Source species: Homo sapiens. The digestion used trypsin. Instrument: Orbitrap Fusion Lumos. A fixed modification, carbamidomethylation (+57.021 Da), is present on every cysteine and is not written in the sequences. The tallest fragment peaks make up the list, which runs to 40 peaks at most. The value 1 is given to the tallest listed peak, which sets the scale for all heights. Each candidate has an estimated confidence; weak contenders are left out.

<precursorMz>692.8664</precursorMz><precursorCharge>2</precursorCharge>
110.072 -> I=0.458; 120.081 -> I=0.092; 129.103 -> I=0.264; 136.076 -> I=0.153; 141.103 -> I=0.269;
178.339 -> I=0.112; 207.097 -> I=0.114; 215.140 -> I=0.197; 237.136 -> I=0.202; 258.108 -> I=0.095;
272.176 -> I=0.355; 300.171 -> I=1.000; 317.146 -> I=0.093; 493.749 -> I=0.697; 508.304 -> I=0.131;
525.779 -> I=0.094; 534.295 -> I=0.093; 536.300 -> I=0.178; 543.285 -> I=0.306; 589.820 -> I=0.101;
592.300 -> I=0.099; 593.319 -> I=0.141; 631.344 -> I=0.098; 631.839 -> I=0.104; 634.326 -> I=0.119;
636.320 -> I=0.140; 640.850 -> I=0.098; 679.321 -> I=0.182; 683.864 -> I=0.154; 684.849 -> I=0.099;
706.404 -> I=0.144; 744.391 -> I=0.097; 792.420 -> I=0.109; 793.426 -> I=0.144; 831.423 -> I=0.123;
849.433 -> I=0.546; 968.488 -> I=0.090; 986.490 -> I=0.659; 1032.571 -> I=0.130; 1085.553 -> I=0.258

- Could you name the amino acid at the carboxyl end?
  S, serine.

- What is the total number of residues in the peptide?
  12 residues in total.

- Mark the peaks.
  Imm-H = 110.072 | y2 = 207.097 | internal VH = 237.136 | internal EQ = 258.108 | a2 = 272.176 | b2 = 300.171 | y3-H2O = 317.146 | y9 2+ = 493.749 | a4 = 508.304 | b4 = 536.300 | y10 2+ = 543.285 | b10 2+ = 589.820 | y5 = 592.300 | b5 = 593.319 | b11-H2O 2+ = 631.344 | b11-NH3 2+ = 631.839 | y11 2+ = 636.320 | y6 = 679.321 | parent-H2O 2+ = 683.864 | b6 = 706.404 | y7 = 792.420 | b7 = 793.426 | y8-H2O = 831.423 | y8 = 849.433 | y9-H2O = 968.488 | y9 = 986.490 | b9-H2O = 1032.571 | y10 = 1085.553

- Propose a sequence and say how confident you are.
  LWVHGLSKEQTS (0.99)